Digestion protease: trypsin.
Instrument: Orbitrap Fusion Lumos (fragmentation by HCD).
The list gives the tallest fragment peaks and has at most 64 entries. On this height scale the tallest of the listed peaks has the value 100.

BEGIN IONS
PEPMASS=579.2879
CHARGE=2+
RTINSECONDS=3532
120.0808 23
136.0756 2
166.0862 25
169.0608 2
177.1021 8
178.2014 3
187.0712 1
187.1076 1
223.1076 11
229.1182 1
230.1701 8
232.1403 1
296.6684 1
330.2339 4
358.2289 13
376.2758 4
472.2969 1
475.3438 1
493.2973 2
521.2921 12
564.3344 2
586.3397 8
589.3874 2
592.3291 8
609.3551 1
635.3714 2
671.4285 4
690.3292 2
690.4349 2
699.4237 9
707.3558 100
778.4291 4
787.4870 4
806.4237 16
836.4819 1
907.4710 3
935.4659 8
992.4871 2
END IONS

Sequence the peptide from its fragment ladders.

Converting the precursor at m/z 579.2879 (2+) to neutral mass gives 1156.561 Da.

The b ions, taken from the N-terminus, build up from a proton (1.007):
b1 358.2289: +357.2216 = Q with the terminal +229.16
b2 521.2921: +163.0632 = Y
b3 592.3291: +71.0370 = A
b4 707.3558: +115.0267 = D
b5 806.4237: +99.0679 = V
b6 935.4659: +129.0422 = E
b7 992.4871: +57.0212 = G
Step from the last b ion to MH+ less water: 147.07 = F

Record: peptide [+229.1629]-QYADVEGF, matched; mass 1156.560 Da, calculated.

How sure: confident, 99%
Peak annotations: {"120.08": "F immonium", "136.08": "Y immonium", "166.09": "y1", "187.07": "int(AD)", "223.11": "y2", "229.12": "int(VE)", "230.17": "tag ion", "330.23": "a1", "358.23": "b1", "493.30": "a2", "521.29": "b2", "564.33": "a3", "592.33": "b3", "690.33": "b4-NH3", "707.36": "b4", "778.43": "a5", "806.42": "b5", "907.47": "a6", "935.47": "b6", "992.49": "b7"}